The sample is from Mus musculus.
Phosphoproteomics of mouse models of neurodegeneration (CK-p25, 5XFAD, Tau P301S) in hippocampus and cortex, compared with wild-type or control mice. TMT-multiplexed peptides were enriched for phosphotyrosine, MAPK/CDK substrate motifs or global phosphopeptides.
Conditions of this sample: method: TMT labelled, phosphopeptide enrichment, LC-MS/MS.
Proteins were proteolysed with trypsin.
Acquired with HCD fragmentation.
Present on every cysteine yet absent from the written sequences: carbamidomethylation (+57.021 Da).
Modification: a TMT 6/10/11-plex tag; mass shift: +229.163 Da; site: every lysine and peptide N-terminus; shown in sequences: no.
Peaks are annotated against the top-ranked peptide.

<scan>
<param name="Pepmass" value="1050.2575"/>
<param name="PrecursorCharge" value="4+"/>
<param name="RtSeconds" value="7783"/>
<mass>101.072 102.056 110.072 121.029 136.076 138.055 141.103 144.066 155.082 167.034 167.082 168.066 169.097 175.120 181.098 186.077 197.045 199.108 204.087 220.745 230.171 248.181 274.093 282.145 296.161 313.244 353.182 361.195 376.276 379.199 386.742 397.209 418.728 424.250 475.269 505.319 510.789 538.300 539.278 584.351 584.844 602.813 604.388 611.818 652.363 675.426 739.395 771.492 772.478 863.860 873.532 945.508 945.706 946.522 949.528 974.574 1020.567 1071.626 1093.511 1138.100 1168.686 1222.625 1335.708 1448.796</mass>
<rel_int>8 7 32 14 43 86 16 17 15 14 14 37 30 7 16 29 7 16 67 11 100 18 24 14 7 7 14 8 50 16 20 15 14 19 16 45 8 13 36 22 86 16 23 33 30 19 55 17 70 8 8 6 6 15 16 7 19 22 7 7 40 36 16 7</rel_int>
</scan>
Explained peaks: 376.28 [y1 +K] | 505.32 [y2 +E] | 604.39 [y3 +V] | 675.43 [y4 +A] | 772.48 [y5 +P] | 386.74 [y5++] | 873.53 [y6 +T] | 974.57 [y7 +T] | 1071.63 [y8 +P] | 1168.69 [y9 +P] | 584.84 [y9++] | 424.25 [b2 +GH] | 539.28 [b3 +D] | 652.36 [b4 +L] | 739.40 [b5 +S] | 418.73 [b6++ +P] | 949.53 [b7 +L] | 475.27 [b7++] | 1020.57 [b8 +A] | 510.79 [b8++] | 1222.63 [b10 +SD] | 611.82 [b10++] | 1335.71 [b11 +I] | 1448.80 [b12 +L] | 361.20 [b5-H2O++] | 602.81 [b10-H2O++] | 141.10 [int PA-CO] | 169.10 [int PA] | 181.10 [int PT-H2O] | 199.11 [int PT] | 296.16 [int PPT] | 397.21 [int PPTT] | 102.06 [immonium E] | 110.07 [immonium H] | 136.08 [immonium Y] | 230.17 [whole tag]
Plausible peptides: {"GHDLSPLASDILTNTS(+79.97)GSM(+15.99)DEGDDYLPPTTPAVEK": "30%", "GHDLSPLASDILTNTSGS(+79.97)M(+15.99)DEGDDYLPPTTPAVEK": "25%", "GHDLSPLASDILT(+79.97)NTSGSM(+15.99)DEGDDYLPPTTPAVEK": "20%", "GHDLSPLASDILTNT(+79.97)SGSM(+15.99)DEGDDYLPPTTPAVEK": "20%"}
Too few site-determining ions to place the modification firmly.
Protein match: Microtubule-associated protein 2 (Map2, P20357) | Observed mass: 4197.001 Da